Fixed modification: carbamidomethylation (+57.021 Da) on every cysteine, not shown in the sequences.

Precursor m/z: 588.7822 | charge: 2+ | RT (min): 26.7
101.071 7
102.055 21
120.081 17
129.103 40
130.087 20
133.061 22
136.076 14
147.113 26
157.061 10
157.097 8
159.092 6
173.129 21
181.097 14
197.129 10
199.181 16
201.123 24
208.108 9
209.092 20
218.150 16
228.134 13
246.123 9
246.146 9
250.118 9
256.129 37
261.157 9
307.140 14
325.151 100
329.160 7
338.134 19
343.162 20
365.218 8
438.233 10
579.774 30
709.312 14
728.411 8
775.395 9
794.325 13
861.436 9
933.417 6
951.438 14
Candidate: QPELNDDFAK (confidence 0.99)
Chemical formula: C51H77N13O19
Theoretical neutral mass: 1175.5459 Da
Intensity explained: 46%
Cleavages seen: 5 of 9
Identified fragments: a1 (101.071), immonium E (102.055), immonium F (120.081), y1-H2O (129.103), y1-NH3 (130.087), y1 (147.113), y2-NH3 (201.123), b2-H2O (208.108), b2-NH3 (209.092), y2 (218.150), b3-NH3 (338.134), internal LND (343.162), y3 (365.218), prec-H2O(2+) (579.774), y6 (709.312), b7-H2O (794.325), y8 (951.438)

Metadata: Peptides were produced with trypsin as the protease. The peptide ions were fragmented by HCD; the mass spectrometer was Q Exactive HF.